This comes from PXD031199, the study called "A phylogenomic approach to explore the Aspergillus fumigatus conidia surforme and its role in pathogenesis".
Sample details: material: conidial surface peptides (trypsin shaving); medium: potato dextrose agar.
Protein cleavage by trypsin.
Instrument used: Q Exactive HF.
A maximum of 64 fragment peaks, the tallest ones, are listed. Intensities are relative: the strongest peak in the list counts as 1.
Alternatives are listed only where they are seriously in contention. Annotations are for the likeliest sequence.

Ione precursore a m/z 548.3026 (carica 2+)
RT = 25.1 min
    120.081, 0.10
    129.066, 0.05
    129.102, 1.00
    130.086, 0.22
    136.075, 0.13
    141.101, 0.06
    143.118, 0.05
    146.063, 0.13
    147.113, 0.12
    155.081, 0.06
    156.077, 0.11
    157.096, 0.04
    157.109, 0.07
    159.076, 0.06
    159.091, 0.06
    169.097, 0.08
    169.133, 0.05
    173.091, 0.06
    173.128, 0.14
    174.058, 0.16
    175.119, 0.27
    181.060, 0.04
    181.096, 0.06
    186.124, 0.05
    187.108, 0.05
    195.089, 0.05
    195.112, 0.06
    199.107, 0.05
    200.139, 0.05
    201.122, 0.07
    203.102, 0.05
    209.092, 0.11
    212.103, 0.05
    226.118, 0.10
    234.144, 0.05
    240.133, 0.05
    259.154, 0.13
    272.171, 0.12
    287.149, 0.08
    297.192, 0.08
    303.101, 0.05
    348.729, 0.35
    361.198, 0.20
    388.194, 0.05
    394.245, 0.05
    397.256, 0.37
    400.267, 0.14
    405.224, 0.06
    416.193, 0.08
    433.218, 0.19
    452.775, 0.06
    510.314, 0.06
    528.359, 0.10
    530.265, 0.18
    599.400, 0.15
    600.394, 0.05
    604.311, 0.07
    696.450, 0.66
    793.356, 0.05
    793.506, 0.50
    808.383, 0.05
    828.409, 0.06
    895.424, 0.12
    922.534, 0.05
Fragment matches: y1 at 175.119 | y2 at 272.171 | y3 at 400.267 | y4 at 528.359 | y5 at 599.400 | y6 at 696.450 | y6++ at 348.729 | y7 at 793.506 | y7++ at 397.256 | b1 at 174.058 | b2 at 303.101 | y1-H2O at 157.109 | y8-H2O++ at 452.775 | a1 at 146.063 | int PAK at 297.192 | int PPAK at 394.245
Ranking:
1) [Acetyl]-MEPPAKKPR: 99%
Formula: C48H82N14O13S | Theoretical neutral mass: 1094.5907 Da | Matched intensity: 41% | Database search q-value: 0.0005 | Neutral mass: 1094.591 Da | Order not shown by the fragments: none